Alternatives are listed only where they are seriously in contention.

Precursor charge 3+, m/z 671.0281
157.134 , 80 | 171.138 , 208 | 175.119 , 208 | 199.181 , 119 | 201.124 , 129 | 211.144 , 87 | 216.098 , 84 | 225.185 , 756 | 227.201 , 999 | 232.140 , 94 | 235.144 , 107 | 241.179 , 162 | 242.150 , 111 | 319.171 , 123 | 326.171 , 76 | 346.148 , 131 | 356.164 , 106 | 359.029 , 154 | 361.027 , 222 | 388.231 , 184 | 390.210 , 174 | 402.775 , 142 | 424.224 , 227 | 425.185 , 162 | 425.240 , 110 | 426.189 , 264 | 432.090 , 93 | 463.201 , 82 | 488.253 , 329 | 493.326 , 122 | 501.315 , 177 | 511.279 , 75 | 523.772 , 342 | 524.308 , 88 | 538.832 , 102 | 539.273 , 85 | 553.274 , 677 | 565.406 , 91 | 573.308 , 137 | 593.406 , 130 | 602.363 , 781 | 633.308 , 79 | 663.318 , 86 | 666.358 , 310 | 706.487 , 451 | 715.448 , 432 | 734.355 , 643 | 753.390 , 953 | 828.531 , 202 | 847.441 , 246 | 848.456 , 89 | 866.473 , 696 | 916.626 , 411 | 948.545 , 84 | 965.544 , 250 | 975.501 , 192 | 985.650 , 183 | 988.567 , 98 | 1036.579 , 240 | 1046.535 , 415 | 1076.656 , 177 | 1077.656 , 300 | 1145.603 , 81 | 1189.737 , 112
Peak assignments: 175.119 y1 +R; 232.140 y2 +G; 319.171 y3 +S; 390.210 y4 +A; 553.274 y5 +Y; 666.358 y6 +L; 753.390 y7 +S; 866.473 y8 +L; 965.544 y9 +V; 1036.579 y10 +A; 663.318 b6; 734.355 b7 +A; 847.441 b8 +I; 975.501 b9 +Q; 1046.535 b10 +A; 1145.603 b11 +V; 848.456 y8-H2O; 242.150 a3; 216.098 internal-ASG; 463.201 internal-PAMY; 633.308 internal-PAMYVA
Peptide: TPAMYVAIQAVLSLYASGR
Assignment confidence: very high, 99%
Mods: none | Molecular formula: C91H147N23O26S | Calculated mass: 2010.0608 Da | Intensity explained: 38% | Precursor neutral mass: 2010.062 Da | Peptide ends: one end was not made by the enzyme

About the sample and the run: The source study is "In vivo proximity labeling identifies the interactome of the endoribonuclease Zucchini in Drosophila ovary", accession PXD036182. The material is from Drosophila melanogaster. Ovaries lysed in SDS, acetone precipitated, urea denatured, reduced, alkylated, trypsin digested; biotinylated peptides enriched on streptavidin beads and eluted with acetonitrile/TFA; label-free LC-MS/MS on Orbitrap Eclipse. Sample conditions: material: ovary; genotype: transgenic Zucchini-TurboID; treatment: bait: Zucchini-TurboID; extract: streptavidin-enriched biotinylated peptides. Proteins were digested with trypsin. The spectra come from Orbitrap Eclipse, and fragmentation was by HCD.